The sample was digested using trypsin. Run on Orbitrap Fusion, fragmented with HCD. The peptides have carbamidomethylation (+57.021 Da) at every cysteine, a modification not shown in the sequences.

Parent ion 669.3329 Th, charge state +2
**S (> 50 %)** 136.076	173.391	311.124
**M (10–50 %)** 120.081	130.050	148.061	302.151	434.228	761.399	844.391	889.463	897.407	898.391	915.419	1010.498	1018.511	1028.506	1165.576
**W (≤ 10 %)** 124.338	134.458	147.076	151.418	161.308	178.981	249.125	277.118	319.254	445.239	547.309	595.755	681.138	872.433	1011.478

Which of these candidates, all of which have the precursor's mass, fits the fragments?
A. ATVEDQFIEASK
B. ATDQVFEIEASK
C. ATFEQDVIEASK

Option C, ATFEQDVIEASK. Matched b and y ions per candidate: 3 for A, 3 for B and 7 for C.

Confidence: 99%
Fragment annotation:
120.081,immonium F
302.151,b3-H2O
434.228,y4
445.239,y8++
547.309,y5
761.399,y7
872.433,y8-NH3
889.463,y8
1018.511,y9
1165.576,y10